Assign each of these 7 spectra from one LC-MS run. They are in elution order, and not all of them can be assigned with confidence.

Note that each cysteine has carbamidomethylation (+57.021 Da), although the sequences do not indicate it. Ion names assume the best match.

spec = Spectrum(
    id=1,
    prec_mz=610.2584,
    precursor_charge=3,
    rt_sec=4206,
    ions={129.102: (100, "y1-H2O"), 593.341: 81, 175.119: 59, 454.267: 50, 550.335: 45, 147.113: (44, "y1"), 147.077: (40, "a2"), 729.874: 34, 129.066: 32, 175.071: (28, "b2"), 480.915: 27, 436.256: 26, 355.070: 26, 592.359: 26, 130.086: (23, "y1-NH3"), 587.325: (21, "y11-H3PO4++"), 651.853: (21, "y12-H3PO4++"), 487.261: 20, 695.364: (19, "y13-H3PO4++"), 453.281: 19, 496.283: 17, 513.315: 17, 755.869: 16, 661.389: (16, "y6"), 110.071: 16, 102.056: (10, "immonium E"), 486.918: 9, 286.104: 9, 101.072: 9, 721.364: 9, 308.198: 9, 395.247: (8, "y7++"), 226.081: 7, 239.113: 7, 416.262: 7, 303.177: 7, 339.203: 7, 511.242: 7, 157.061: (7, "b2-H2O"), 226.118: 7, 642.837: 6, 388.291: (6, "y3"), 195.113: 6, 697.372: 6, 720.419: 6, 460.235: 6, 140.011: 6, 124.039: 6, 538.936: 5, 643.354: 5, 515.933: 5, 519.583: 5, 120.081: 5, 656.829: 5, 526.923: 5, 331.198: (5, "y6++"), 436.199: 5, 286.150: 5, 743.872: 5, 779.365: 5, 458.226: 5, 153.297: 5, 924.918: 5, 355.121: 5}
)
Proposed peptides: {"SSS[Phospho]SESLS[Phospho]DKGSELKK": "35%", "SSS[Phospho]SES[Phospho]LSDKGSELKK": "25%", "SS[Phospho]SSESLS[Phospho]DKGSELKK": "10%", "S[Phospho]SSSESLS[Phospho]DKGSELKK": "10%"}

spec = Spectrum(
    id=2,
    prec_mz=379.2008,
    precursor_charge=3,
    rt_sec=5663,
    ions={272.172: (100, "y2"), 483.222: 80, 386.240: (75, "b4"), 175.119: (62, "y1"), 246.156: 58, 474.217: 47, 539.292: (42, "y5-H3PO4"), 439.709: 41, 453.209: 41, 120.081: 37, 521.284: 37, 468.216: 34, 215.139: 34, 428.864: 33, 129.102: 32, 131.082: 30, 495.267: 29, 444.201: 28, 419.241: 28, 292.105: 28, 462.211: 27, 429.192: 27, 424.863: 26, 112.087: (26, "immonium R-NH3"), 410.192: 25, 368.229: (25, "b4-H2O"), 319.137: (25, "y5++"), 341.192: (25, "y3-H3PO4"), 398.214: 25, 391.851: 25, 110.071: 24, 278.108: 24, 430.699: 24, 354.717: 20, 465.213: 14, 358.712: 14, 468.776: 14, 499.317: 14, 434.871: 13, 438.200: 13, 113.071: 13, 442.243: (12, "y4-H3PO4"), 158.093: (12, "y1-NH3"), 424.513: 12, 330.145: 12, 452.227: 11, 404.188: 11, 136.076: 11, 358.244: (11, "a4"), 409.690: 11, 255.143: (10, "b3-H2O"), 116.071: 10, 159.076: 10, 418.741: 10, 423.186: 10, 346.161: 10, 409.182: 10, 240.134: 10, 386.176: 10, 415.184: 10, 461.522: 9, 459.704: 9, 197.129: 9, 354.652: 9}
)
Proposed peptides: {"KGSLLPTS[Phospho]PR": "90%", "KGSLLPT[Phospho]SPR": "5%"}
Modifications: phosphorylation on S8; Bond coverage: 4 of 9

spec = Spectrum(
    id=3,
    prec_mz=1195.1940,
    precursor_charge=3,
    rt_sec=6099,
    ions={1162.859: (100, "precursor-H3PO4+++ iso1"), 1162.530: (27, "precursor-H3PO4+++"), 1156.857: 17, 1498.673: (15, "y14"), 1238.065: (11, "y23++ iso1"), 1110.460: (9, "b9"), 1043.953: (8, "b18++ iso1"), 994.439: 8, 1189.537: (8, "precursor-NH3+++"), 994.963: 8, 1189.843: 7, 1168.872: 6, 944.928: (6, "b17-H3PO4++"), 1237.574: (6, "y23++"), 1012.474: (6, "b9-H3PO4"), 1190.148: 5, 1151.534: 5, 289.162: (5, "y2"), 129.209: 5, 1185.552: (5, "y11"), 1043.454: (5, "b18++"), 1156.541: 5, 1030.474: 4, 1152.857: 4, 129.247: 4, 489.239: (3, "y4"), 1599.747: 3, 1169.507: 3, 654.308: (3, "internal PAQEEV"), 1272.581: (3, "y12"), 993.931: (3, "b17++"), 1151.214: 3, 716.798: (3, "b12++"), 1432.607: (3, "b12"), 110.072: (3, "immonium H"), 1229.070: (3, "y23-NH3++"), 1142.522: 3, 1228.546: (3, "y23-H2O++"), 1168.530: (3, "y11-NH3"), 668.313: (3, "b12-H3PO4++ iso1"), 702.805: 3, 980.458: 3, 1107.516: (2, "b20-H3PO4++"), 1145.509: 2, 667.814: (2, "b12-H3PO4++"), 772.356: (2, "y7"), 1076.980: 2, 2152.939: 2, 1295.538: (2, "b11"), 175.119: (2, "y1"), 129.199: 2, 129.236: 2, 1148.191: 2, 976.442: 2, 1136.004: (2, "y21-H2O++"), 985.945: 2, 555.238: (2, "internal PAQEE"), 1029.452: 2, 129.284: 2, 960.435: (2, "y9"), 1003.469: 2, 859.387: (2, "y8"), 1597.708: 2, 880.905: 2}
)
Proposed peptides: {"ARRS[Phospho]SEEVDGQHPAQEEVPESPQTSGPEAENR": "45%", "ARRSS[Phospho]EEVDGQHPAQEEVPESPQTSGPEAENR": "45%"}

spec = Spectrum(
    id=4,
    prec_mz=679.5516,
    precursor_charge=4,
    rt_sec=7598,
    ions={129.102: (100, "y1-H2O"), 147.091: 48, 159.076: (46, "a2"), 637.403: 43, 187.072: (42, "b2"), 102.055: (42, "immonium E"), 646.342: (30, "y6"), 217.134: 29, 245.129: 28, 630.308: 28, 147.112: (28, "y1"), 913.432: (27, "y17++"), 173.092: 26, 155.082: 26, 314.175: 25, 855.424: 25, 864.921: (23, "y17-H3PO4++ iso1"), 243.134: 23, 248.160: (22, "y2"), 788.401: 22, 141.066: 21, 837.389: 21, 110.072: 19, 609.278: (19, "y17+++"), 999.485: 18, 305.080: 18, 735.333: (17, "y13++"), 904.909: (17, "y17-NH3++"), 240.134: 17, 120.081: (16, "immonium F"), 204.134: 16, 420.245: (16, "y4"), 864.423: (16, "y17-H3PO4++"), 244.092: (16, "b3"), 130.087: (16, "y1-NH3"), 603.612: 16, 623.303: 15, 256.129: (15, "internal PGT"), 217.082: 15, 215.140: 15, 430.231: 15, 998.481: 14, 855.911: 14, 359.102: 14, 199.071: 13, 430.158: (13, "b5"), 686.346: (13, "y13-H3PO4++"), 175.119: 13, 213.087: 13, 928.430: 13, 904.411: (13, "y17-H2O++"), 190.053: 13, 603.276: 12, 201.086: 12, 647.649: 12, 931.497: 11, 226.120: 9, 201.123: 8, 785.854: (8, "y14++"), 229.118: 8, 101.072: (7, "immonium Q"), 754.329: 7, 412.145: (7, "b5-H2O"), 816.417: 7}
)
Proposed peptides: {"GEGDAPFSEPGTTSTQRPSS[Phospho]PETATK": "50%", "GEGDAPFSEPGTTSTQRPS[Phospho]SPETATK": "15%", "GEGDAPFSEPGTTS[Phospho]TQRPSSPETATK": "15%", "GEGDAPFSEPGTTST[Phospho]QRPSSPETATK": "10%"}

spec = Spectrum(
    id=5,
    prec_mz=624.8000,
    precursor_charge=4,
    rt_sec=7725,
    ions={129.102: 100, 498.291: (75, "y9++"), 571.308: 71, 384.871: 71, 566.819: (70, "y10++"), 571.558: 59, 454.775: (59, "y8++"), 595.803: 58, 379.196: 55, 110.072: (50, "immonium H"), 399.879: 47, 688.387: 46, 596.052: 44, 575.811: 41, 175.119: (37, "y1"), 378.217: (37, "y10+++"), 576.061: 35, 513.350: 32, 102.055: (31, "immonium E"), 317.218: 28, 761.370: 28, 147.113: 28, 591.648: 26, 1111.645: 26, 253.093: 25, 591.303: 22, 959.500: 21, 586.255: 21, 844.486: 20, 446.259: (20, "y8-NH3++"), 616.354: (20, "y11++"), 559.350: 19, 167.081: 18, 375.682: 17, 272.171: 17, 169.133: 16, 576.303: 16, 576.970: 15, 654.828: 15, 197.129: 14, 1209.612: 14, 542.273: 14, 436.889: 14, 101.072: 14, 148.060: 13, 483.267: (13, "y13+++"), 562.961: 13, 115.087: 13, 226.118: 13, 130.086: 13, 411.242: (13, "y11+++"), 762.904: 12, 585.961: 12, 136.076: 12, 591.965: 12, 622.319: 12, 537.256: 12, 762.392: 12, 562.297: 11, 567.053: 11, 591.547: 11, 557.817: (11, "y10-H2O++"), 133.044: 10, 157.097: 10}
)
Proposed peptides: {"LSRGS[Phospho]IS[Phospho]STSEVHSPPNVGLRR": "15%", "LSRGS[Phospho]ISS[Phospho]TSEVHSPPNVGLRR": "10%", "LS[Phospho]RGSIS[Phospho]STSEVHSPPNVGLRR": "10%", "LSRGS[Phospho]ISSTS[Phospho]EVHSPPNVGLRR": "10%"}

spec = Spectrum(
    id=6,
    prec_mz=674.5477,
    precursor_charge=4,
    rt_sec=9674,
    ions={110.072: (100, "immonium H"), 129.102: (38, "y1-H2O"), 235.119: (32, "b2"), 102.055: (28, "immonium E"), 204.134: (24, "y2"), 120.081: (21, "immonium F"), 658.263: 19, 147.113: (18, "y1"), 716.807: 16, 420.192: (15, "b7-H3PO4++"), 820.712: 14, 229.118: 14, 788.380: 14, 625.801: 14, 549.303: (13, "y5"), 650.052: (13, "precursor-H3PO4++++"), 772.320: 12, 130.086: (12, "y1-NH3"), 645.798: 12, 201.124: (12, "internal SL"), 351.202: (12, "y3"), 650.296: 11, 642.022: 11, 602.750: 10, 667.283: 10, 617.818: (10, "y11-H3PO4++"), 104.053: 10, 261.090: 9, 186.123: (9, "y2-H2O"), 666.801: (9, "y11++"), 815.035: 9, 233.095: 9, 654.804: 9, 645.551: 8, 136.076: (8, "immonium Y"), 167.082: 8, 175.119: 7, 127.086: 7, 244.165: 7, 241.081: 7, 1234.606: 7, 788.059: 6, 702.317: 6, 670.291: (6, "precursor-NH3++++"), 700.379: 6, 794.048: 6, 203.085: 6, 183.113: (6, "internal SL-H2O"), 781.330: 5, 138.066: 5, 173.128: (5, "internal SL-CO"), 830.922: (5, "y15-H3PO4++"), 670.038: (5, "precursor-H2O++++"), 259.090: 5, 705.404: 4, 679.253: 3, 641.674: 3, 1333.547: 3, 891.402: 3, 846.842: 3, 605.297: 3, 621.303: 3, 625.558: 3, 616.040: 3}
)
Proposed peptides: {"HPSYRS[Phospho]EPSLEPESFRS[Phospho]PTFGK": "40%", "HPS[Phospho]YRSEPSLEPESFRS[Phospho]PTFGK": "25%", "HPSYRS[Phospho]EPSLEPES[Phospho]FRSPTFGK": "10%", "HPS[Phospho]YRSEPSLEPES[Phospho]FRSPTFGK": "10%"}

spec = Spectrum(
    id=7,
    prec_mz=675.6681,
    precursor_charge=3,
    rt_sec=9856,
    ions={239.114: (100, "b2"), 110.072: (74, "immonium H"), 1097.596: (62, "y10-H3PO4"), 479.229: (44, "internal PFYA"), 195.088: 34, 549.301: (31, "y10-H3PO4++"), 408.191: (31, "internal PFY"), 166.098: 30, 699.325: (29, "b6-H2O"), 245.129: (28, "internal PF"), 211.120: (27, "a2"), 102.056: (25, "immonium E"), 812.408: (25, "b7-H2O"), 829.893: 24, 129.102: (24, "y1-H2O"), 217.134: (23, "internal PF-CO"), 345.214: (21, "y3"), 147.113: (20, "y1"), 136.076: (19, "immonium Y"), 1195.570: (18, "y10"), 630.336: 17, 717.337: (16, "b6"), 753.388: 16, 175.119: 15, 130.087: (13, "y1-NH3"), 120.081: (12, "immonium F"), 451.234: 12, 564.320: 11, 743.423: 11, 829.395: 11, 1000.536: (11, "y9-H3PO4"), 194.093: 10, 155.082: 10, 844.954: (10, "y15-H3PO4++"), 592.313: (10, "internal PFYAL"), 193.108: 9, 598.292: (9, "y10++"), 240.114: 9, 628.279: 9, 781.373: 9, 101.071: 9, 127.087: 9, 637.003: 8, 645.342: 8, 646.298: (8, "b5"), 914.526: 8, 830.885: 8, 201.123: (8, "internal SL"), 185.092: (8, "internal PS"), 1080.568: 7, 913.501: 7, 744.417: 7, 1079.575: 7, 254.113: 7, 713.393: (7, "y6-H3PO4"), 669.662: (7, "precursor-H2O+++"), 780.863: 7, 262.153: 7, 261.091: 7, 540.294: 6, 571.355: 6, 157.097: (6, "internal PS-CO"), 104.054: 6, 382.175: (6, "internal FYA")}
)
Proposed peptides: {"HTPFYALPSSLERT[Phospho]PTK": "85%", "HTPFYALPSS[Phospho]LERTPTK": "10%"}
Modifications: phosphorylation on T14; Bond coverage: 6 of 16

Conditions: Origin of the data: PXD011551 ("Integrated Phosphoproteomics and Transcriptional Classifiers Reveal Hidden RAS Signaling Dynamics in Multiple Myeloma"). Source organism: Homo sapiens. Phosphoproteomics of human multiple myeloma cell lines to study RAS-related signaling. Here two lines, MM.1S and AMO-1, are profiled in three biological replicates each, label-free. Cells lysed in guanidine HCl, trypsin digested, desalted on C18, phosphopeptides enriched by Fe3+-IMAC; nanoLC 3.5 h gradient on C18, Q Exactive Plus, data-dependent HCD, label-free. Conditions of this sample: health: multiple myeloma; strain: AMO-1; extract: phosphopeptide enrichment (Fe3+-IMAC). Digestion of the proteins employed trypsin. The instrument was Q Exactive Plus, and the fragmentation method was HCD.